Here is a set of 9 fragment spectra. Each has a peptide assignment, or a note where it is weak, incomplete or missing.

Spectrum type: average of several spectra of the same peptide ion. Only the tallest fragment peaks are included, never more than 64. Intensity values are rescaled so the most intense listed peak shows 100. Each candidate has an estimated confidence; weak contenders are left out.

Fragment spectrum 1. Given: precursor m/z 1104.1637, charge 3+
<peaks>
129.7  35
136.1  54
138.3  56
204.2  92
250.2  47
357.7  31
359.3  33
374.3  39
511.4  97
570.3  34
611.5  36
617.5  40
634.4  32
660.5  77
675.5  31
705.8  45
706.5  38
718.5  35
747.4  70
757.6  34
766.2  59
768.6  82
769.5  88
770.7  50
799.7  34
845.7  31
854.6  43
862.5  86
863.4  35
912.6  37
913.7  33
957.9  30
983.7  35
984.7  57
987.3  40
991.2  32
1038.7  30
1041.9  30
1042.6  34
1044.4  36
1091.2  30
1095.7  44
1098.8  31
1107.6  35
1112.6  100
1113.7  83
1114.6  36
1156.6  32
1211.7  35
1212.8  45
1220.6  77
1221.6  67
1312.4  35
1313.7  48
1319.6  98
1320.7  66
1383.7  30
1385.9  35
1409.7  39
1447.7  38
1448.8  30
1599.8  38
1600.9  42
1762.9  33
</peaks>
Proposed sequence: RSENM(ox)IDEDN(deam)VQTYGNDTVEASNSIHQVK
Confidence in the match: possible, 40%
Other possibilities: RSENM(ox)IDEDNVQTYGN(deam)DTVEASNSIHQVK (unlikely, 35%); RSENM(ox)IDEDNVQTYGNDTVEASN(deam)SIHQVK (unlikely, 15%); RSENM(ox)IDEDNVQ(deam)TYGNDTVEASNSIHQVK (unlikely, 10%)
The peaks do not settle the modification site.
Assignments (top candidate): Y immonium at 136.1, y3 at 374.3, y4 at 511.4, b10^2+ at 611.5, b5 at 634.4, b6 at 747.4, b7 at 862.5, b7 13C at 863.4, y8 at 912.6, y9 at 983.7, b18-18^2+ or b18-17^2+ at 1041.9, b19-18^2+ at 1091.2, y10 at 1112.6, y10 13C at 1113.7, y11 at 1211.7

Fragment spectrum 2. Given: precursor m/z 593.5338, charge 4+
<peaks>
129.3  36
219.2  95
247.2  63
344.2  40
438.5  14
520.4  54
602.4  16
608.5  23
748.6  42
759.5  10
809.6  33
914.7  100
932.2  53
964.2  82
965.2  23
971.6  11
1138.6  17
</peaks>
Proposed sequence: TPFVVFQGHRPM(ox)YTSSDETR
Confidence in the match: possible, 60%
Other possibilities: none of these (possible, 40%)
Assignments: y4 at 520.4, y12^2+ at 748.6, y15^2+ at 914.7, y16^2+ at 964.2

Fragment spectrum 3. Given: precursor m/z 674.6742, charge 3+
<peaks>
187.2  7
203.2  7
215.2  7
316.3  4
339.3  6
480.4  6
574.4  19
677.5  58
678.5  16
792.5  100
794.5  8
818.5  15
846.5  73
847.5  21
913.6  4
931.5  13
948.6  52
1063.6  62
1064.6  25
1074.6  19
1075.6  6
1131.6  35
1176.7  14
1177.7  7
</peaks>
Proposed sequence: RPFGDAW(ox)LDGVDLFLER
Confidence in the match: probable, 90%
Explained intensity: 92%
Order not fixed by the main ion series: R1-W7, L13-R17
Assignments: y5^2+ at 339.3, b8^2+ at 480.4, y5 at 677.5, y5 13C at 678.5, y6 at 792.5, b14-18^2+ at 794.5, a7 at 818.5, b7 at 846.5, b7 13C at 847.5, y8-17 or a8 at 931.5, y8 at 948.6, y9 at 1063.6, y9 13C at 1064.6, b9 at 1074.6, b9 13C at 1075.6, b10 at 1131.6, y10 at 1176.7, y10 13C at 1177.7

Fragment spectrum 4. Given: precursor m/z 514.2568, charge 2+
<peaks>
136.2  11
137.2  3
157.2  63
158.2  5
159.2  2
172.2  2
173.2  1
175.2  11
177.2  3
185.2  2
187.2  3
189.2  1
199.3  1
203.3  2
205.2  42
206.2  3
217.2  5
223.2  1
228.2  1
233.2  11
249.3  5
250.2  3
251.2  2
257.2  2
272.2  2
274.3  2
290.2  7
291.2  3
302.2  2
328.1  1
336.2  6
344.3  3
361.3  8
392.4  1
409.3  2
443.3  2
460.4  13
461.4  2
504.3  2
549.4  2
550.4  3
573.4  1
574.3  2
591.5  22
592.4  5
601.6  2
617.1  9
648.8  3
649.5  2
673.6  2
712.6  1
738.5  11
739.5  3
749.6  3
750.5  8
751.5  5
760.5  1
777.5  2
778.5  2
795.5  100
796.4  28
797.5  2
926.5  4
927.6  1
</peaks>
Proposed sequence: TMGFMVSVR
Confidence in the match: confident, 99%
Explained intensity: 76%
Order not fixed by the main ion series: none
Assignments: y1-18 at 157.2, y1 at 175.2, a2 at 205.2, b2 at 233.2, y2-17 at 257.2, b3-18 at 272.2, y2 at 274.3, b3 at 290.2, y3-17 at 344.3, y3 at 361.3, a4 at 409.3, y4-17 at 443.3, y4 at 460.4, y4 13C at 461.4, b5-18 at 550.4, y5 at 591.5, y5 13C at 592.4, b6-18 at 649.5, y6 at 738.5, y6 13C at 739.5, y7-17 at 778.5, y7 at 795.5, y7 13C at 796.4, y8 at 926.5, y8 13C at 927.6

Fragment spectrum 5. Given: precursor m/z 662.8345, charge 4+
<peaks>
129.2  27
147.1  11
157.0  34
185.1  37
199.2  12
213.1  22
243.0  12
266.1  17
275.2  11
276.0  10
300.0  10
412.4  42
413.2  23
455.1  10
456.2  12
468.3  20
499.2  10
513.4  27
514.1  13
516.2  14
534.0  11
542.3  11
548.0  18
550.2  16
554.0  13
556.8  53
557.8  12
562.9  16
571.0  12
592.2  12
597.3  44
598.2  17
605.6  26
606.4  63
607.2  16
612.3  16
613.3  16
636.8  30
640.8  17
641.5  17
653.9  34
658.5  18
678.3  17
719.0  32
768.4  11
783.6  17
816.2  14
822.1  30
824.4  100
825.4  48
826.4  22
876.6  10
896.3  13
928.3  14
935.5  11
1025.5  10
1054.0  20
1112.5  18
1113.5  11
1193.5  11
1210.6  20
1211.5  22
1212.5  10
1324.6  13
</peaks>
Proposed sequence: SPDGGKPEQTDVLIGSN(deam)QPDTVHKK
Confidence in the match: possible, 60%
Other possibilities: SPDGGKPEQTDVLIGSNQ(deam)PDTVHKK (possible, 40%)
The peaks do not settle the modification site.
Assignments (top candidate): y1 at 147.1, a2 at 157.0, b2 at 185.1, y2 at 275.2, b3 at 300.0, y3 at 412.4, b10^2+ at 499.2, b6 at 542.3, b11^2+ at 556.8, b12-18^2+ at 597.3, b12^2+ at 606.4, y5 at 612.3, b13-18^2+ or y12-18^2+ at 653.9, precursor-18^4+ at 658.5, y23^3+ at 822.1, y7 at 824.4, y7 13C at 825.4, b9 at 896.3, y8-17 at 935.5, y19^2+ at 1054.0, b11 at 1112.5, b11 13C at 1113.5, y11-18 or b12-18 at 1193.5, y11 or b12 at 1211.5, b13 or y12 at 1324.6

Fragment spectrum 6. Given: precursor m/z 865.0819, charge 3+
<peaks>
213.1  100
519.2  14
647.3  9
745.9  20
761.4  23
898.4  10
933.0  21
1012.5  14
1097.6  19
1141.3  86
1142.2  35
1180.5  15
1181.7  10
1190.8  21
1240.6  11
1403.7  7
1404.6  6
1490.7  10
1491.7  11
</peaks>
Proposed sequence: VLVSSN(deam)QNM(ox)LSYVENHNQSISGR
Confidence in the match: possible, 40%
Other possibilities: VLVSSNQ(deam)NM(ox)LSYVENHNQSISGR (unlikely, 35%); VLVSSNQN(deam)M(ox)LSYVENHNQSISGR (unlikely, 15%)
The peaks do not settle the modification site.
Assignments (top candidate): b2 at 213.1, y5 at 519.2, y6 at 647.3, y13^2+ at 745.9, y7 at 761.4, y8 at 898.4, y16^2+ at 933.0, y9 at 1012.5, y20^2+ at 1141.3, y11 at 1240.6, y12 at 1403.7, y12 13C at 1404.6, y13 at 1490.7, y13 13C at 1491.7

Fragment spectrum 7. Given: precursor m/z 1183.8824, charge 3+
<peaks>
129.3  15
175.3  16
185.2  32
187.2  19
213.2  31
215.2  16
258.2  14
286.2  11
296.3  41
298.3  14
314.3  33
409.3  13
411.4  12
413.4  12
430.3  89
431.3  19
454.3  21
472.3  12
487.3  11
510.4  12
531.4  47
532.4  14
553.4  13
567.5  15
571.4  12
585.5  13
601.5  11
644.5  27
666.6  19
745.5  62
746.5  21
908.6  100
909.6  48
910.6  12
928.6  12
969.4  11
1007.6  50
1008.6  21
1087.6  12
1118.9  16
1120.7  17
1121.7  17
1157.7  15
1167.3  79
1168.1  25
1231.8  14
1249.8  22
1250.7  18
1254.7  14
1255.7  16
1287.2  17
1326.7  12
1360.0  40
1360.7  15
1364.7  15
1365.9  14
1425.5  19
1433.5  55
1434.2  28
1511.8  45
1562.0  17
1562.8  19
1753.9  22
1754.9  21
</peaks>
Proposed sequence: VLTLTGVFGAQ(deam)EPHDDDGGC(cam)DDELVYTLTPASR
Confidence in the match: confident, 99%
Explained intensity: 73%
Order not fixed by the main ion series: V1-L2, L4-T5, G9-E12, H14-D17, G18-D21, P30-S32
Assignments: y1 at 175.3, a2 at 185.2, b2 at 213.2, a3 at 286.2, b3-18 at 296.3, b3 at 314.3, b4-18 at 409.3, y4-17 at 413.4, y4 at 430.3, y4 13C at 431.3, b5-18 at 510.4, y5 at 531.4, y5 13C at 532.4, b6-18 at 567.5, b6 at 585.5, y6 at 644.5, b7-18 at 666.6, y7 at 745.5, y7 13C at 746.5, y8 at 908.6, y8 13C at 909.6, y9 at 1007.6, y9 13C at 1008.6, y20^2+ at 1118.9, y10 at 1120.7, y21^2+ at 1167.3, y22^2+ or y11-18 at 1231.8, y11 at 1249.8, y11 13C at 1250.7, y23-18^2+ at 1287.2, y25^2+ at 1360.0, y12 at 1364.7, y12 13C at 1365.9, y26^2+ at 1433.5, y28^2+ at 1511.8, y16 at 1753.9, y16 13C at 1754.9

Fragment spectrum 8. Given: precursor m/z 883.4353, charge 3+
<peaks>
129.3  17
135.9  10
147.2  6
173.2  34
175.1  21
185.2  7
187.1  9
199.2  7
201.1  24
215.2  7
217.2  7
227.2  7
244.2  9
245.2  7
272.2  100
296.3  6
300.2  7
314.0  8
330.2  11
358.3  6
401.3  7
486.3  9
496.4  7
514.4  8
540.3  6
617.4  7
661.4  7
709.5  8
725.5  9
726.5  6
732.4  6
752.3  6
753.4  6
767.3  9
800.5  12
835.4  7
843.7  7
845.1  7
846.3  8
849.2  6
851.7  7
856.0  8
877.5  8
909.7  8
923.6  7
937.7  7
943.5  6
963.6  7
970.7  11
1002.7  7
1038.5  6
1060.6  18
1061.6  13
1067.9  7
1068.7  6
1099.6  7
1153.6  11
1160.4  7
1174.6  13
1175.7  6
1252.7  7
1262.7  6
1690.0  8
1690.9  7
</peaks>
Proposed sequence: TVEALMEGKPNPEVDN(deam)YLLFDPR
Confidence in the match: confident, 99%
Explained intensity: 42%
Order not fixed by the main ion series: T1-V2, E7-G8, K9-E13, D15-N16, Y17-D21
Assignments: a2 at 173.2, y1 at 175.1, b2 at 201.1, y2 at 272.2, b3 at 330.2, b4 at 401.3, a5 at 486.3, b5 at 514.4, a6 at 617.4, precursor-18^3+ at 877.5, y15^2+ at 909.7, y7 at 923.6, y17^2+ at 1002.7, y18^2+ at 1067.9, y9 at 1153.6, y10 at 1252.7

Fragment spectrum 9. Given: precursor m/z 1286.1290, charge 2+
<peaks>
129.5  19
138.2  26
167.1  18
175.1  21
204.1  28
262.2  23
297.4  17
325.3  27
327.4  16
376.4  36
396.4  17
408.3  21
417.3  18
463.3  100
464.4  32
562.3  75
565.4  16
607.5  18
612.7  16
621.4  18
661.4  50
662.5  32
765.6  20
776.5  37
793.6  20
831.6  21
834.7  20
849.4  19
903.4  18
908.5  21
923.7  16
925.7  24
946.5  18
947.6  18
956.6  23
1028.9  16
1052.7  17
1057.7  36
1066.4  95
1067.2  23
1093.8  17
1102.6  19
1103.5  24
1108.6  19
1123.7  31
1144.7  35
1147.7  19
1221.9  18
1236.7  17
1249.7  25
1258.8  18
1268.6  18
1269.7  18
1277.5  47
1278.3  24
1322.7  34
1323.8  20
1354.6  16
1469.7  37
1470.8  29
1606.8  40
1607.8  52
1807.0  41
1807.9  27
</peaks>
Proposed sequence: VLNNPNITVHFNTEAMDVVSNDK
Confidence in the match: confident, 99%
Explained intensity: 47%
Order not fixed by the main ion series: L2-N3, P5-I7, T8-V9, N12-M16, D22-K23
Assignments: y2 at 262.2, b3 at 327.4, y3 at 376.4, y4 at 463.3, y4 13C at 464.4, y5 at 562.3, y6 at 661.4, b7 at 765.6, y7 at 776.5, y19^2+ at 1066.4, b10 at 1102.6, y22^2+ at 1236.7, b11 at 1249.7, precursor-18^2+ at 1277.5, y12 at 1322.7, y12 13C at 1323.8, y13 at 1469.7, y13 13C at 1470.8, y14 at 1606.8, y16 at 1807.0, y16 13C at 1807.9

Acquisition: The sample was taken from Zea mays. Fragmentation = HCD. Low-resolution MS/MS; allow 0.5 m/z on fragment masses.